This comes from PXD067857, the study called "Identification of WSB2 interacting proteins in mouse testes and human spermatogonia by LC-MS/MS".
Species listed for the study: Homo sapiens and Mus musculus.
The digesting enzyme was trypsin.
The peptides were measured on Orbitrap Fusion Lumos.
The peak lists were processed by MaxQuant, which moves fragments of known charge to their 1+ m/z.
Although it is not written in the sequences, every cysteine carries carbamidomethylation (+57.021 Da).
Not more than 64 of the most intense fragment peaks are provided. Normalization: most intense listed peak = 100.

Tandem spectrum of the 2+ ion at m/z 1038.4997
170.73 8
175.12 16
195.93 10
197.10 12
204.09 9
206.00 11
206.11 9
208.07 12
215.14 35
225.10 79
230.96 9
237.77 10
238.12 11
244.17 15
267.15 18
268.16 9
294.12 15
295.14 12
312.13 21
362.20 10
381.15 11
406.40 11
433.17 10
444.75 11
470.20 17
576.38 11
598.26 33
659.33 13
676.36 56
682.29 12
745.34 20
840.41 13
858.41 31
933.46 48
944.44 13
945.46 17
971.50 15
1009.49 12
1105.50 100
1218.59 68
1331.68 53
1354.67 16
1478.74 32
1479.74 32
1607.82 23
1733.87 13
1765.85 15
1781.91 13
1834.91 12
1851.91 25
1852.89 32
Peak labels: 175.12 (y1 +R); 676.36 (y5); 933.46 (y7 +QE); 1105.50 (y9 +GD); 1218.59 (y10 +I); 1331.68 (y11 +L); 1478.74 (y12 +F); 1851.91 (y16); 225.10 (b2 +SH); 312.13 (b3 +S); 470.20 (b5 +SA); 598.26 (b6 +Q); 745.34 (b7 +F); 858.41 (b8 +L); 971.50 (b9 +I); 659.33 (y5-NH3); 1834.91 (y16-NH3); 294.12 (b3-H2O); 381.15 (b4-H2O); 840.41 (b8-H2O); 197.10 (a2); 1479.74 (y12 iso1)
Proposed peptide: SHSSAQFLIGDQEPWAFR (0.99)
PTMs: none
Theoretical neutral mass: 2074.9861 Da
Precursor mass error: -0.6 ppm
Share of listed intensity explained: 65%
Cleavages seen: 10 of 17
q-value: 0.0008
Measured neutral mass: 2074.985 Da